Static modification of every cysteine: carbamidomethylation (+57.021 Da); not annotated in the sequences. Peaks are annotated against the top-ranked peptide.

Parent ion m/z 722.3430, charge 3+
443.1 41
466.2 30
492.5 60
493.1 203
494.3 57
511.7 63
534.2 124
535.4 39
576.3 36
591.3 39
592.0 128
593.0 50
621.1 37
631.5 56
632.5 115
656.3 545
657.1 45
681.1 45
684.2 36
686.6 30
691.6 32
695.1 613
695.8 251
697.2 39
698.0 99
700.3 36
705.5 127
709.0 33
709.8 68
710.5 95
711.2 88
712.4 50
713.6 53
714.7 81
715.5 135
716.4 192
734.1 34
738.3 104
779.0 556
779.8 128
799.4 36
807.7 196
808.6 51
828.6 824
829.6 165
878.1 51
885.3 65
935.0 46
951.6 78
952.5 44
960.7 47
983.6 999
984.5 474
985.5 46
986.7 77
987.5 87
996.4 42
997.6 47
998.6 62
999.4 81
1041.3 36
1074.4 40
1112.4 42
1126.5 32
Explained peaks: 493.1 b5-NH3, 494.3 b5-NH3 isotope, 534.2 y4, 535.4 y4 isotope, 576.3 y9++, 591.3 b6-H2O, 656.3 y16+++, 705.5 b12-H2O++, 714.7 b12++, 716.4 parent-H2O+++, 738.3 y6, 779.0 y12++, 828.6 y13++, 878.1 y14++, 885.3 y7, 935.0 y15++, 983.6 y16++
Top candidate: QAPNVVYELEHFGM(ox)PFDR
Certainty: 99%
Calculated mass: 2164.0048 Da | Bond coverage: 9 of 17 | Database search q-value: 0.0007

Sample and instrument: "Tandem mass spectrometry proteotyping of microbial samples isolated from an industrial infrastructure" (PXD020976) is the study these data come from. Microbial isolates from water of two industrial radionuclide storage pools were cultured and identified by tandem mass spectrometry proteotyping (phylopeptidomics). Each isolate proteome was analysed to determine its taxonomy, with no experimental comparison between conditions. Proteins were proteolysed with trypsin. Data acquired on LTQ Orbitrap. Fragments were measured at unit resolution, so match them within 0.5 m/z.